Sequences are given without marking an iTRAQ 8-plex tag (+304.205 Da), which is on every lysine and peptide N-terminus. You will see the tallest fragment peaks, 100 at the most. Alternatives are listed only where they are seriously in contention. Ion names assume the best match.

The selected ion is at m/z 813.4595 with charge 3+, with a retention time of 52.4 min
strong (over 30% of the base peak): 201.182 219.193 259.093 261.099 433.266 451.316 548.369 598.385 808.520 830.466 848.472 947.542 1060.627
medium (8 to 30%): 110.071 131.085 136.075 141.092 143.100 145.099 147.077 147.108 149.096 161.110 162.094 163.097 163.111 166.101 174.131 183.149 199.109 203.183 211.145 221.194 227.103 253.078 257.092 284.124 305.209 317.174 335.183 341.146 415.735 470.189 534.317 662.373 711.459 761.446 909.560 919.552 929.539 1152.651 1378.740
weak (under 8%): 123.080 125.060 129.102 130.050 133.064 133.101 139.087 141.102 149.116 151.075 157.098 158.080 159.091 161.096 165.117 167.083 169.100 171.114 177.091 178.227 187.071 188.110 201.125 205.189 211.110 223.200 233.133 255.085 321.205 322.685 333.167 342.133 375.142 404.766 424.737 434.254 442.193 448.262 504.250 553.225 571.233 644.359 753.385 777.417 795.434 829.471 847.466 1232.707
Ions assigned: int PEG 284.124; tag ion 305.209; int PEGG 341.146; y4^2 404.766; b1 433.266; y1 451.316; int PEGGE 470.189; b2 534.317; int PEGGET 571.233; y2 598.385; b3-H2O 644.359; b3 662.373; y3 711.459; b4 761.446; y4 808.520; b5-H2O 830.466; b5 848.472; y5 909.560; a6 919.552; b6-H2O 929.539; b6 947.542; b7 1060.627; y8 1152.651; y10 1378.740
Top hit: QTQVSVLPEGGETPLFK
Probability: 0.99
Chemical formula: C96[13C]14H180N26[15N]2O33
Theoretical neutral mass: 2437.3678 Da
Share of listed intensity explained: 42%
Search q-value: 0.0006
Taxon: Bos taurus
Neutral mass: 2437.357 Da
Order not fixed by the main ion series: P8-E9, G10-E12

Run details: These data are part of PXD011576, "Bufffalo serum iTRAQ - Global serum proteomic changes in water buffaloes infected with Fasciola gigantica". Taxon: Bos taurus. The study examines how infection with the liver fluke Fasciola gigantica changes the serum proteome of water buffaloes, in search of diagnostic biomarkers. Infected and mock-infected buffaloes were sampled at 3, 42 and 70 days post-infection, and pooled serum samples were compared by iTRAQ 8-plex labelling. Selected proteins were then validated by PRM. Sample details: material: serum; extract: abundant protein depletion (ProteoMiner), tryptic peptides. Cleavage enzyme: trypsin. Spectra from LTQ Orbitrap, fragmentation method HCD.